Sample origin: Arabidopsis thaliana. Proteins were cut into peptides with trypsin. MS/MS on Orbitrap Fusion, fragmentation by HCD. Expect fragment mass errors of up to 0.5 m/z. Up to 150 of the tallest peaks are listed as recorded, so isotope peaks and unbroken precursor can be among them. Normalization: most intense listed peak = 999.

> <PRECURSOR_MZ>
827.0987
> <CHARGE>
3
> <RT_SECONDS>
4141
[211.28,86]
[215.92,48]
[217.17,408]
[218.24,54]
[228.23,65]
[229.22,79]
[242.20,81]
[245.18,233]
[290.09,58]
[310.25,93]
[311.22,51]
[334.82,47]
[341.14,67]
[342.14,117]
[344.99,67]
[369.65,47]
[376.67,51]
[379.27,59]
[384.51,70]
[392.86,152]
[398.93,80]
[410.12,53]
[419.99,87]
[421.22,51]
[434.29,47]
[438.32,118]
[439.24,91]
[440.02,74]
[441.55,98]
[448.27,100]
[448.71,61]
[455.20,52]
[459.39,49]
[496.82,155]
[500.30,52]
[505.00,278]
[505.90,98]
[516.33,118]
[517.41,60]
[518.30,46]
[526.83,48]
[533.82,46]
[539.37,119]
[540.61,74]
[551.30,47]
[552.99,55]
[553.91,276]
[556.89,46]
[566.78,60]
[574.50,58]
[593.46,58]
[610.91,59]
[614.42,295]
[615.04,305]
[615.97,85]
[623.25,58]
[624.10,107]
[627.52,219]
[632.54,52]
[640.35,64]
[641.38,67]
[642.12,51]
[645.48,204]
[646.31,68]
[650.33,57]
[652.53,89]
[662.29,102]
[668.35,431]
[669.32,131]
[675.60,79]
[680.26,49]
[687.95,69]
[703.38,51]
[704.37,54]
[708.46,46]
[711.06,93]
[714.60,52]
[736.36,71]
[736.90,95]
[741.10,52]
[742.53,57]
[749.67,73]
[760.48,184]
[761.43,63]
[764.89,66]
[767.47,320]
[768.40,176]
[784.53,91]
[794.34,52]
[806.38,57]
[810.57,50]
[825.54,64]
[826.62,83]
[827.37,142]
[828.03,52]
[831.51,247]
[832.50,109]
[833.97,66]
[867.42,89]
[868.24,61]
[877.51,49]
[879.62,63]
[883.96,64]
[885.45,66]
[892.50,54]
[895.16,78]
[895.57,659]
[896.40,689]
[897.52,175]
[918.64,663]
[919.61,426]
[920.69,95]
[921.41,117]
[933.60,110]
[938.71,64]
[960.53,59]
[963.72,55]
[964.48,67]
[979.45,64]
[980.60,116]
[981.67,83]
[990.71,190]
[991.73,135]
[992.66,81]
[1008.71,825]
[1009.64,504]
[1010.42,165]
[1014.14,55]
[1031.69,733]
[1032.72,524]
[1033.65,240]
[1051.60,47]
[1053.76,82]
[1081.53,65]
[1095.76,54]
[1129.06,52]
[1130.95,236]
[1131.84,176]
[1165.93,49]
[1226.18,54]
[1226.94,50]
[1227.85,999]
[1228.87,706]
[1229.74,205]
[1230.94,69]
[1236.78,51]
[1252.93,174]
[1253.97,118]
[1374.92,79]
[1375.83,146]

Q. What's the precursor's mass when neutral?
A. Neutral mass = 3 × (m/z − 1.00728) = 2478.274 Da.

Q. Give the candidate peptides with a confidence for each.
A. SGGHVTEVQLPFPVISADEIIDR
Probability: 99%

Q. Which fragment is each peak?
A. 516.33 is y4+, 645.48 is y5+, 760.48 is y6+, 831.51 is y7+, 918.64 is y8+, 1031.69 is y9+, 1227.85 is y11+, 614.42 is y11++, 1374.92 is y12+, 438.32 is b5+, 539.37 is b6+, 668.35 is b7+, 767.47 is b8+, 895.57 is b9+, 448.27 is b9++, 1008.71 is b10+, 505.00 is b10++, 1252.93 is b12+, 742.53 is y6-H2O+, 990.71 is b10-H2O+, 1130.95 is y10+ or y20-H2O++, 646.31 is y5+ M+1, 669.32 is b7+ M+1, 761.43 is y6+ M+1, 768.40 is b8+ M+1, 832.50 is y7+ M+1, 919.61 is y8+ M+1, 991.73 is b10-H2O+ M+1, 1009.64 is b10+ M+1, 1032.72 is y9+ M+1, 1228.87 is y11+ M+1, 1253.97 is b12+ M+1

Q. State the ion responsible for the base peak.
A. At m/z 1227.85 the ion is y11+, which denotes the last 11 residues (PVISADEIIDR), charge 1+.

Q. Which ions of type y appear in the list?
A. y4, y5, y6, y7, y8, y9, y11 and y12.

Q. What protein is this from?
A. Probable L-cysteine desulfhydrase, chloroplastic (CpNIFS3, Q3E6S9), residues 185 to 207.

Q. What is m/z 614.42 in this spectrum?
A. It is y11++ at m/z 614.42: the last 11 residues (PVISADEIIDR), charge 2+.